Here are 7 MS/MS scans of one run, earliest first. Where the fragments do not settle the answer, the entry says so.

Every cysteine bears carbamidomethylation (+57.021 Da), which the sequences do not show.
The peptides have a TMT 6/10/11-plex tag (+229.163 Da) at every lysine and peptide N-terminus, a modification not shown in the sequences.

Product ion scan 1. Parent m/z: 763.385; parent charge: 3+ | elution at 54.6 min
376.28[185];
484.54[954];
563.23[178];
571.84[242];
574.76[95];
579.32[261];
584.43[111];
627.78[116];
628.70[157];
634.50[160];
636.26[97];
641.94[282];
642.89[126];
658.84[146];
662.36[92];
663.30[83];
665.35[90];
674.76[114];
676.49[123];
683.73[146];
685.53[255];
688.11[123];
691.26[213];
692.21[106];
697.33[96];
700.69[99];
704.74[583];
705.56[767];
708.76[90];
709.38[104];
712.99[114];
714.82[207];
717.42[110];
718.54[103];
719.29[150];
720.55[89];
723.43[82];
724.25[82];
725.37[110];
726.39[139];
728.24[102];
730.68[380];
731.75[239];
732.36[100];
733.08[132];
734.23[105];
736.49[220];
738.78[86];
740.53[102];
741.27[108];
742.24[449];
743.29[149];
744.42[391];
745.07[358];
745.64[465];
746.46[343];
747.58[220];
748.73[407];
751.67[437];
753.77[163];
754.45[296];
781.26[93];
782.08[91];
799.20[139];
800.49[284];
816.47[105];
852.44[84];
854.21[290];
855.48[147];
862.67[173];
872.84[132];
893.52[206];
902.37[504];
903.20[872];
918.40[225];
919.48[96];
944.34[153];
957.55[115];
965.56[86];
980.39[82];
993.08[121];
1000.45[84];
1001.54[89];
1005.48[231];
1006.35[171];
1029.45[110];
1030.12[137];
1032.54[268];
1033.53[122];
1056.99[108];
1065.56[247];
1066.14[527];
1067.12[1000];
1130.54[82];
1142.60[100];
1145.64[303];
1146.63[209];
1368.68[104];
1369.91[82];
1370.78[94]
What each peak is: 484.54 (y4), 746.46 (y6), 1005.48 (y9), 1142.60 (y10), 571.84 (y10++), 736.49 (y13++), 816.47 (b6), 1032.54 (b8), 1145.64 (b9), 641.94 (b10++), 685.53 (b11++), 902.37 (b15++), 1000.45 (b17++), 1056.99 (b18++), 1006.35 (y9 isotope), 1033.53 (b8 isotope), 1146.63 (b9 isotope)
Rank 1: LTEGEGSEIHSGDFDPVLR with an M+1 precursor 0.99
Elemental formula: C96[13C]4H156N25[15N]O35
Calculated mass: 2286.1331 Da
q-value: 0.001
Protein: MAX gene-associated protein (Mga, A2AWL7)
Neutral mass: 2287.133 Da (M+1 peak)

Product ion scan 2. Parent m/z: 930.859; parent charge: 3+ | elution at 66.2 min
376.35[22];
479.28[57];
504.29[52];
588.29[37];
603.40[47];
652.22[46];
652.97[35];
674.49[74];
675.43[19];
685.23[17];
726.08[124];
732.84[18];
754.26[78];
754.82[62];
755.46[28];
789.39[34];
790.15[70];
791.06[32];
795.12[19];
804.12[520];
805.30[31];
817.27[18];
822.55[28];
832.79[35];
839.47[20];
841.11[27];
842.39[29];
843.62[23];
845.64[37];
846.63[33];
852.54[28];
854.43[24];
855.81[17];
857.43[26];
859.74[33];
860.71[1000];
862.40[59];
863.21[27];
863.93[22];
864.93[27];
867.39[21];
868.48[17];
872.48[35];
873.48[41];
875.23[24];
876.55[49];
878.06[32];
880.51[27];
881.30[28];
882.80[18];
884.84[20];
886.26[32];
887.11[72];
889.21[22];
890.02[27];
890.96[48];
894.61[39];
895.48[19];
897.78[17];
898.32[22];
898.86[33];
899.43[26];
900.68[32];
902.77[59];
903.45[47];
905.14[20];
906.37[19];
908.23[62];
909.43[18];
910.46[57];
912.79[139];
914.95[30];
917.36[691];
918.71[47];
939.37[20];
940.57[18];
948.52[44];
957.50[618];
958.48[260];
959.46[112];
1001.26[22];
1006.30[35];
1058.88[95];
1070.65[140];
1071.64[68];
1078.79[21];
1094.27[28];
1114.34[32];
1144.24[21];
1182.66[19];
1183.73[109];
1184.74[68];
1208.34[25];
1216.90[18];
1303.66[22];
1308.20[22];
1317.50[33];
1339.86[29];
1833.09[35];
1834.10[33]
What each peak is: 376.35 (y1), 504.29 (y2), 603.40 (y3), 674.49 (y4), 789.39 (y5), 957.50 (y7), 479.28 (y7++), 1070.65 (y8), 1183.73 (y9), 1339.86 (y11), 872.48 (y15++), 845.64 (b3), 588.29 (b6++), 1303.66 (b8), 726.08 (b9++), 804.12 (b11++), 860.71 (b12++), 1833.09 (b13), 917.36 (b13++), 1001.26 (b15++), 1058.88 (b16++), 1094.27 (b17++), 675.43 (y4 isotope), 958.48 (y7 isotope), 1071.64 (y8 isotope), 1184.74 (y9 isotope), 1834.10 (b13 isotope)
Rank 1: EKENSEGAFGVLLPADAVQK with an M+1 precursor 0.99
Elemental formula: C116[13C]12H208N27[15N]3O38
Calculated mass: 2788.5579 Da
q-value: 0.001
Protein: Histone-lysine N-methyltransferase, H3 lysine-36 specific (Nsd1, O88491)
Neutral mass: 2789.555 Da (M+1 peak)

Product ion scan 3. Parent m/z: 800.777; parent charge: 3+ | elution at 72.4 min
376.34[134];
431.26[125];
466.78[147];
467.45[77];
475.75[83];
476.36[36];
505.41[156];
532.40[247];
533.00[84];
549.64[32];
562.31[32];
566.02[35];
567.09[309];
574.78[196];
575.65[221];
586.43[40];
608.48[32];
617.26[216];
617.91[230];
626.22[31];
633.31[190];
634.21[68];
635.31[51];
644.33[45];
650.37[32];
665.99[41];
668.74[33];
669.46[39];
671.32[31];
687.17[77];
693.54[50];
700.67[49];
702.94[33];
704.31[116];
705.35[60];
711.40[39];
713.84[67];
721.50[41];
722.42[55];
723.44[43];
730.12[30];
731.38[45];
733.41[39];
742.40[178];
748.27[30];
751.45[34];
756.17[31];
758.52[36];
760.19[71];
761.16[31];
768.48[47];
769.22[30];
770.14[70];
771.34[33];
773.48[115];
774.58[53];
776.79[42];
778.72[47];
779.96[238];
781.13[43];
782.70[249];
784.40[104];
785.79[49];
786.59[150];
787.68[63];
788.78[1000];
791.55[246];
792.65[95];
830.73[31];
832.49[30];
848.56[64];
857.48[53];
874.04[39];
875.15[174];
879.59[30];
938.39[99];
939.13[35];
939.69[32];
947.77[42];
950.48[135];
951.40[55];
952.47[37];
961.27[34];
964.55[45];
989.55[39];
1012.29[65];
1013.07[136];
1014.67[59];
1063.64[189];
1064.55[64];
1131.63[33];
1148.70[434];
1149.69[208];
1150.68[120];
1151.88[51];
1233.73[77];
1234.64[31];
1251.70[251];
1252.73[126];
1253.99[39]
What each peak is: 376.34 (y1), 505.41 (y2), 633.31 (y3), 704.31 (y4), 791.55 (y5), 1148.70 (y8), 574.78 (y8++), 879.59 (b6), 950.48 (b7), 1063.64 (b8), 532.40 (b8++), 1251.70 (b10), 773.48 (y5-H2O), 1131.63 (y8-NH3), 567.09 (b9-H2O++), 1233.73 (b10-H2O), 875.15 (b15-H2O++), 634.21 (y3 isotope), 705.35 (y4 isotope), 774.58 (y5-H2O isotope), 792.65 (y5 isotope), 951.40 (b7 isotope), 1064.55 (b8 isotope), 1149.69 (y8 isotope), 1234.64 (b10-H2O isotope), 1252.73 (b10 isotope)
Rank 1: NVSYVSAISTPIFSAQEK with an M+1 precursor 0.99
Elemental formula: C103[13C]8H177N23[15N]2O33
Calculated mass: 2398.3150 Da
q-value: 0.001
Protein: Protein TASOR (Tasor, Q69ZR9)
Neutral mass: 2399.309 Da (M+1 peak)

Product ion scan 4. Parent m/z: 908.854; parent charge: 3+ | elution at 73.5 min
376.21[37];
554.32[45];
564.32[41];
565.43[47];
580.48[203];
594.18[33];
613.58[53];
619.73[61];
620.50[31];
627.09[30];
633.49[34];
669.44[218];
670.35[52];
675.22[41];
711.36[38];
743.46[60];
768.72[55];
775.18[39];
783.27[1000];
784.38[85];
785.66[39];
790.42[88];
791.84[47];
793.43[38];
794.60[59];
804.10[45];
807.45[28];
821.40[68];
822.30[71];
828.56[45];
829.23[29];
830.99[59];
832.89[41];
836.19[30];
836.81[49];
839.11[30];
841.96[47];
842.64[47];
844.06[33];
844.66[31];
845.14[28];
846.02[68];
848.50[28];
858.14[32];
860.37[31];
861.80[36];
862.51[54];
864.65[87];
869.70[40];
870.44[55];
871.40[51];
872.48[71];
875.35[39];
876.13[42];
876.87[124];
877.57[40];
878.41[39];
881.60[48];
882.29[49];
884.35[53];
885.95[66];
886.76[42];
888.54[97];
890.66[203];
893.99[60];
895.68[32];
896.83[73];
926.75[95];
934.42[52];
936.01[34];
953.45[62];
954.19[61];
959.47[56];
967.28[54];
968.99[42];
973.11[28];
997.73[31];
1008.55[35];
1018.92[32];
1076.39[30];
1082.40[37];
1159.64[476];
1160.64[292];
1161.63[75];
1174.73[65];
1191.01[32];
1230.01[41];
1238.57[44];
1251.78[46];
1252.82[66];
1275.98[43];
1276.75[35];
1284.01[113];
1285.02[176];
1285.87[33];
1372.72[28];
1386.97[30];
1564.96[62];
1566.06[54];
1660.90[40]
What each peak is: 376.21 (y1), 934.42 (y7), 1159.64 (y9), 580.48 (y9++), 743.46 (y12++), 669.44 (b11++), 1564.96 (b13), 783.27 (b13++), 1160.64 (y9 isotope), 1566.06 (b13 isotope)
Rank 1: VANVPNTSLLVNIPQPTAASMK with an M+1 precursor 0.75; or something else 0.25
Neutral mass: 2723.540 Da (M+1 peak)

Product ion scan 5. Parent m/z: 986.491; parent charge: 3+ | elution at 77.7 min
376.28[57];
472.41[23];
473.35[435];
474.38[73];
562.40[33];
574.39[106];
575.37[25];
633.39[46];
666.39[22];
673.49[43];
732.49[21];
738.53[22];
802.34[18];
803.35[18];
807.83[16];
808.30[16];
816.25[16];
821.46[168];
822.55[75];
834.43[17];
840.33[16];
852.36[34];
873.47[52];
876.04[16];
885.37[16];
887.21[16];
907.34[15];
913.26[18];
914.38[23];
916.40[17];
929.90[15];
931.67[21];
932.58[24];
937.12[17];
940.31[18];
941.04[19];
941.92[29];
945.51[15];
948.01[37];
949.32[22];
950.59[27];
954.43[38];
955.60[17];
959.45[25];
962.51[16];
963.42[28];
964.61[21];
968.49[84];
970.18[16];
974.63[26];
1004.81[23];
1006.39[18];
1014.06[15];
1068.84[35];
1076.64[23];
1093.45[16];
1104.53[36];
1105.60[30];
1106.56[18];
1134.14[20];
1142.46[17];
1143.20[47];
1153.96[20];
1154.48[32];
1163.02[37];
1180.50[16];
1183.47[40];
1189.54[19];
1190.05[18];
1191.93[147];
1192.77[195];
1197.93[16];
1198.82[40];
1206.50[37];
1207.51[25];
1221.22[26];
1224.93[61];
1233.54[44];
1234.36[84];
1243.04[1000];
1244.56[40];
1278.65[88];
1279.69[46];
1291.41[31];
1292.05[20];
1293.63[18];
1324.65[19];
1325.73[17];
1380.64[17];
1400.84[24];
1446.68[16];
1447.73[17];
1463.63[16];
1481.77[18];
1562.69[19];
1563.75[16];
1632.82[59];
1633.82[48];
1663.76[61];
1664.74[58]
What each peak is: 376.28 (y1), 473.35 (y2), 574.39 (y3), 673.49 (y4), 931.67 (y6), 562.40 (b4), 633.39 (b5), 821.46 (b7), 1104.53 (b9), 1278.65 (b11), 1632.82 (b15), 948.01 (b17++), 1191.93 (b21++), 1243.04 (b22++), 1076.64 (a9), 474.38 (y2 isotope), 575.37 (y3 isotope), 822.55 (b7 isotope), 1105.60 (b9 isotope), 1279.69 (b11 isotope), 1633.82 (b15 isotope)
Rank 1: ASSSASTPWSSPASVDFMEEVTPK with an M+1 precursor 0.99
Elemental formula: C124[13C]8H204N28[15N]2O44S
Calculated mass: 2955.4577 Da
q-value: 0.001
Protein: DNA (cytosine-5)-methyltransferase 3B (Dnmt3b, O88509)
Neutral mass: 2956.451 Da (M+1 peak)

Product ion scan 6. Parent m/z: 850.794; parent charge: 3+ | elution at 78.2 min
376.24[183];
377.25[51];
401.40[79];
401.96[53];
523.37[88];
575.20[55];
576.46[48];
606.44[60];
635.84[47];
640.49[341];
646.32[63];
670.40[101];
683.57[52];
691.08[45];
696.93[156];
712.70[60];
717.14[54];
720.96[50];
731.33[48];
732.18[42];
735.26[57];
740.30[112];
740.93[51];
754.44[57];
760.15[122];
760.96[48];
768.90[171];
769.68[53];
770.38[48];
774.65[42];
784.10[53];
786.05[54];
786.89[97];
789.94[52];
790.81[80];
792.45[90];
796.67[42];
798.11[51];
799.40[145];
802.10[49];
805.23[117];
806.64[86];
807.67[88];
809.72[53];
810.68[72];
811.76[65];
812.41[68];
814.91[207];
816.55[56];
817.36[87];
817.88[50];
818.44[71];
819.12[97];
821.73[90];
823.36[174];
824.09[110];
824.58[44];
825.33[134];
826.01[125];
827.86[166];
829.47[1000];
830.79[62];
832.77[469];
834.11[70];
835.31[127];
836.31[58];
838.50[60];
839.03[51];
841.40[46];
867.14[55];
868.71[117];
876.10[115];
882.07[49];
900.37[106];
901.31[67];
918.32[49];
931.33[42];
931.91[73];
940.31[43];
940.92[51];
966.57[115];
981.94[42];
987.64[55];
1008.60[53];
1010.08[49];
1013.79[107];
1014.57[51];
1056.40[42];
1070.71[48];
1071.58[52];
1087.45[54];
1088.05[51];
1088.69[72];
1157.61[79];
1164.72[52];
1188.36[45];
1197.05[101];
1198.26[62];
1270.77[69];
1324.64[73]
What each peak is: 376.24 (y1), 523.37 (y2), 670.40 (y3), 799.40 (y4), 900.37 (y5), 1157.61 (y8), 1270.77 (y9), 635.84 (y9++), 981.94 (y15++), 1164.72 (b6), 640.49 (b7++), 696.93 (b8++), 740.30 (b9++), 768.90 (b10++), 825.33 (b11++), 876.10 (b12++), 792.45 (y12-H2O++), 377.25 (y1 isotope), 901.31 (y5 isotope)
Rank 1: KVDFSEDLSGLTEM(+15.99)FK with an M+1 precursor 0.99
Elemental formula: C106[13C]12H188N21[15N]3O35S
Calculated mass: 2548.3703 Da
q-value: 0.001
Protein: Proliferation marker protein Ki-67 (Mki67, E9PVX6)
Neutral mass: 2549.360 Da (M+1 peak)

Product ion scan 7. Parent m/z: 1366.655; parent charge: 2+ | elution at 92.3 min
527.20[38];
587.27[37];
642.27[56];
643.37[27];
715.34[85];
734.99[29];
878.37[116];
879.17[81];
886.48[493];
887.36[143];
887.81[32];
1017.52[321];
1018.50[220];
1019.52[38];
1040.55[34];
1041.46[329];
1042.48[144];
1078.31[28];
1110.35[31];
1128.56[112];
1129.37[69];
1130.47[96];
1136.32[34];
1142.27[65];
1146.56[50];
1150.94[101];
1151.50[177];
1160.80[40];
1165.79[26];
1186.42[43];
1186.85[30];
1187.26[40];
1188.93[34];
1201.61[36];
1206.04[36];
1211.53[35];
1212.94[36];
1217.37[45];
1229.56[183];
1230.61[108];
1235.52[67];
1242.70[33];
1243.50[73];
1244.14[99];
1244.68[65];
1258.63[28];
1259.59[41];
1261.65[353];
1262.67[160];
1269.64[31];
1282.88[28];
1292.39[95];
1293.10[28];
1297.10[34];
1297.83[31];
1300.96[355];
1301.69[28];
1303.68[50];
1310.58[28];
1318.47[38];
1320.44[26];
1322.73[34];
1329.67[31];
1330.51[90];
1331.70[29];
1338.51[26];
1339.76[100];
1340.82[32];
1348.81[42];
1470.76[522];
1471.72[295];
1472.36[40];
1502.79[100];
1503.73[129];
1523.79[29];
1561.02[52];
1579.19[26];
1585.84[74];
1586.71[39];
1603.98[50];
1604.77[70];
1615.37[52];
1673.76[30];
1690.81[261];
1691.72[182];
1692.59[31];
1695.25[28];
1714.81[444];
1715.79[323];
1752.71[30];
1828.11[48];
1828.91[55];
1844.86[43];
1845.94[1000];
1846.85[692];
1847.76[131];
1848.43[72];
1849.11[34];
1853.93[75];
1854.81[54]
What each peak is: 886.48 (y8), 1017.52 (y9), 1146.56 (y10), 1261.65 (y11), 1502.79 (y13), 1690.81 (y15), 1853.93 (y16), 587.27 (b3), 715.34 (b4), 878.37 (b5), 1041.46 (b6), 1128.56 (b7), 1229.56 (b8), 1470.76 (b10), 1714.81 (b12), 1845.94 (b13), 1243.50 (y11-H2O), 1673.76 (y15-NH3), 1211.53 (b8-H2O), 1339.76 (b9-H2O), 1201.61 (a8), 1329.67 (a9), 879.17 (b5 isotope), 887.36 (y8 isotope), 1018.50 (y9 isotope), 1042.48 (b6 isotope), 1129.37 (b7 isotope), 1230.61 (b8 isotope), 1262.67 (y11 isotope), 1340.82 (b9-H2O isotope), 1471.72 (b10 isotope), 1691.72 (y15 isotope), 1715.79 (b12 isotope), 1846.85 (b13 isotope), 1854.81 (y16 isotope)
Rank 1: DIEQYYSTQIDEMPMNLADLI with an M+1 precursor 0.99
Elemental formula: C117[13C]4H188N25[15N]O41S2
Calculated mass: 2730.2971 Da
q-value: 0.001
Neutral mass: 2731.295 Da (M+1 peak)

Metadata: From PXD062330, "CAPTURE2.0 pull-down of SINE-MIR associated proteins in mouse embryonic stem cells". The sample under study is from Mus musculus. Recorded for this sample: strain: embryonic stem cells; material: cells; extract: CAPTURE2.0 biotin pull-down (biotinylated dCas9 with MIR-targeting sgRNAs). Proteins were proteolysed with trypsin. Precursors were fragmented using CID; instrument: Orbitrap Eclipse. Fragment tolerance: 0.5 m/z.